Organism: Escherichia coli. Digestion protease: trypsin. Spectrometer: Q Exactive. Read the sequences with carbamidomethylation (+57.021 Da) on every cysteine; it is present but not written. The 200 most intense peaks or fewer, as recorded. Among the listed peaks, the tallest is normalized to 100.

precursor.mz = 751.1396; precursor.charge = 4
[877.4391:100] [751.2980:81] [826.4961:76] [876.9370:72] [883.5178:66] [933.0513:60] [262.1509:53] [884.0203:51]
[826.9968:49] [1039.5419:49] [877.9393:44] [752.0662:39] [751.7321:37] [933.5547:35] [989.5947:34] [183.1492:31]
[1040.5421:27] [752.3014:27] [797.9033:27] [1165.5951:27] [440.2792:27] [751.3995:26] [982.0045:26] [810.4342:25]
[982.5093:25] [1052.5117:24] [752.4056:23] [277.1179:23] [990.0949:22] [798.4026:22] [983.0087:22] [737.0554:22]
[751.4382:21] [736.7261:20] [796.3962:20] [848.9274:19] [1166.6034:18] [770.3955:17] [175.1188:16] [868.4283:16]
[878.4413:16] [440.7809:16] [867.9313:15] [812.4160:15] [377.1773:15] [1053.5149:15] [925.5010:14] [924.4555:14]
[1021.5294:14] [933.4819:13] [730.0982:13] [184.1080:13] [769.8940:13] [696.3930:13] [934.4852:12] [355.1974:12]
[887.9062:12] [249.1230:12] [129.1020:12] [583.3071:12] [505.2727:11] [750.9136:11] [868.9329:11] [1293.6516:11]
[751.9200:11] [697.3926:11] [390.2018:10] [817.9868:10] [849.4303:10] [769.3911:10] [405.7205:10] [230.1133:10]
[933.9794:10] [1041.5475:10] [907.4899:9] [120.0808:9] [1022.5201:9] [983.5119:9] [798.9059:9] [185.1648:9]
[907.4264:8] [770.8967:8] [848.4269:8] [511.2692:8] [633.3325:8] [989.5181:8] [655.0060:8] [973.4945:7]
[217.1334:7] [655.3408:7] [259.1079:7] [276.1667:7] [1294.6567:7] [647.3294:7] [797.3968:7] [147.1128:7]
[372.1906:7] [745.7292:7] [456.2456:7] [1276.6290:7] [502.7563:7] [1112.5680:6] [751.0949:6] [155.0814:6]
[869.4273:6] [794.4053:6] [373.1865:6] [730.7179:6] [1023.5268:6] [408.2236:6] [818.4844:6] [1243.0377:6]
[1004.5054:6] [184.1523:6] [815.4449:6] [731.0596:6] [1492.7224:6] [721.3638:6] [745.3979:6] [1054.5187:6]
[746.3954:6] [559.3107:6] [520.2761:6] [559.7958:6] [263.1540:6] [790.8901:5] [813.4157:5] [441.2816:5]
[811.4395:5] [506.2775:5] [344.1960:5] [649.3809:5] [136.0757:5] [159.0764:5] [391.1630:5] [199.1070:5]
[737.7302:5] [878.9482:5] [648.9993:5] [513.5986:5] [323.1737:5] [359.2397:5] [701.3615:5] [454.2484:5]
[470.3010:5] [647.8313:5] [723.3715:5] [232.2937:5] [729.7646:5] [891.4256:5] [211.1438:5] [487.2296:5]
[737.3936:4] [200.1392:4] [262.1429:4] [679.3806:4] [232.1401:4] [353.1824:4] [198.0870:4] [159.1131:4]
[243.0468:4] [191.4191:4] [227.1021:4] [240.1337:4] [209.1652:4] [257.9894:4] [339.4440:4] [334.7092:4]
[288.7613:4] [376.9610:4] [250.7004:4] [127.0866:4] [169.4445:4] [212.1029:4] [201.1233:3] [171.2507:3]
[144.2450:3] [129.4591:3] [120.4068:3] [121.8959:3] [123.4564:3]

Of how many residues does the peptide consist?
27 residues in total.

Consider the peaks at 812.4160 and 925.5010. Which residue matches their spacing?
The match is leucine or isoleucine (L/I): gap 113.0850, residue mass 113.0841.

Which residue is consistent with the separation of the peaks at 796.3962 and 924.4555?
Spacing 128.0593 -> glutamine (Q), residue mass 128.0586.

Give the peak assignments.
175.12 → y1 +R
262.15 → y2 +S
377.18 → y3 +D
505.27 → y4 +K
633.33 → y5 +Q
796.40 → y6 +Y
924.46 → y7 +Q
1052.51 → y8 +Q
1165.60 → y9 +L
583.31 → y9++
1293.65 → y10 +Q
647.33 → y10++
769.39 → y12++ +PF
797.90 → y13++ +G
848.43 → y14++ +T
876.94 → y15++ +G
933.48 → y16++ +I
982.00 → y17++ +P
655.01 → y17+++
730.72 → y19+++ +LN
230.11 → b3 +AGT
812.42 → b8
925.50 → b9 +L
1039.54 → b10 +N
520.28 → b10++
907.43 → y7-NH3
1276.63 → y10-NH3
867.93 → y15-H2O++
973.49 → y17-NH3++
212.10 → b3-H2O
679.38 → b7-H2O
794.41 → b8-H2O
907.49 → b9-H2O
454.25 → b9-H2O++
1021.53 → b10-H2O
1022.52 → b10-NH3
511.27 → b10-H2O++
559.80 → b11-H2O++
127.09 → internal GP-CO
155.08 → internal GP
159.08 → internal GT
183.15 → internal PI-CO
199.11 → internal TP
211.14 → internal PI
227.10 → internal PE
355.20 → internal PEK
372.19 → internal QKD
373.19 → internal PFQ
456.25 → internal TPEK
470.30 → internal KLDL
696.39 → internal PEKLDL
120.08 → immonium F
136.08 → immonium Y
184.15 → internal PI-CO isotope
263.15 → y2 isotope
506.28 → y4 isotope
647.83 → y10++ isotope
655.34 → y17+++ isotope
697.39 → internal PEKLDL isotope
769.89 → y12++ isotope
770.40 → y12++ 2nd isotope
770.90 → y12++ 3rd isotope
797.40 → y6 isotope
798.40 → y13++ isotope
798.91 → y13++ 2nd isotope
813.42 → b8 isotope
868.43 → y15-H2O++ isotope
868.93 → y15-H2O++ 2nd isotope
869.43 → y15-H2O++ 3rd isotope
877.44 → y15++ isotope
877.94 → y15++ 2nd isotope
878.44 → y15++ 3rd isotope
933.98 → y16++ isotope
934.49 → y16++ 2nd isotope
982.51 → y17++ isotope
983.01 → y17++ 2nd isotope
983.51 → y17++ 3rd isotope
1023.53 → b10-NH3 isotope
1040.54 → b10 isotope
1041.55 → b10 2nd isotope
1053.51 → y8 isotope
1054.52 → y8 2nd isotope
1166.60 → y9 isotope
1294.66 → y10 isotope

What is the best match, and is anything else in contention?
AGTPEKLDLNPIGTGPFQLQQYQKDSR
P(correct): 0.99
Alternative assignments: none

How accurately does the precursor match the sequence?
Referenced to the computed m/z of 751.1399, the error is -0.4 ppm.